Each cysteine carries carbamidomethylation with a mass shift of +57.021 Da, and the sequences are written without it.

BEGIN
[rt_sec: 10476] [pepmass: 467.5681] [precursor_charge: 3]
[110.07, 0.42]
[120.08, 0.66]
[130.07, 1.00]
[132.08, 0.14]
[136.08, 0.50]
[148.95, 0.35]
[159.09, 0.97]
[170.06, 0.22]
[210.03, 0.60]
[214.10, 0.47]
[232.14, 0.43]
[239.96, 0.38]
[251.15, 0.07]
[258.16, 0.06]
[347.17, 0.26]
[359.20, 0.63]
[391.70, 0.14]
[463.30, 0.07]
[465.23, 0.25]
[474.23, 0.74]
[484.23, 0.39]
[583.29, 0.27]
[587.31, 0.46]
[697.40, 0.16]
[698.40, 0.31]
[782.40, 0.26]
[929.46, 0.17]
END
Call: WWVFAQVHDGR [secure]
Mods: none
Calculated mass: 1399.6786 Da
Precursor mass error: +2.8 ppm
Matched intensity: 41%
Bond coverage: 6 of 10
Source protein: ATP-binding protein (PP_3024, Q88IH5)
Protein positions: 257-267
Taxon: Pseudomonas putida
Residues the ladder does not order: W1-V3, A5-Q6, G10-R11
Peak annotations: 232.14 [y2], 347.17 [y3], 484.23 [y4], 583.29 [y5], 782.40 [y7], 391.70 [y7++], 929.46 [y8], 465.23 [y8++], 110.07 [imm H], 120.08 [imm F], 159.09 [imm W]
Likely interfering peptide: HLVIYALLDSPR/3 at m/z 466.27, with 251.15 [b2], 359.20 [y3], 463.30 [b4], 474.23 [y4], 587.31 [y5]

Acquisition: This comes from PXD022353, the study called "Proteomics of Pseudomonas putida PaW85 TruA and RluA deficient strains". Sampled organism(s): Pseudomonas putida KT2440. Sample conditions: strain: PaW85 (KT2440 isogenic); material: whole cells; genotype: rluA deletion; medium: M9 glucose + casamino acids; time: mid-log phase. Proteolysis was carried out with trypsin. The mass spectrometer used for acquisition was LTQ Orbitrap XL.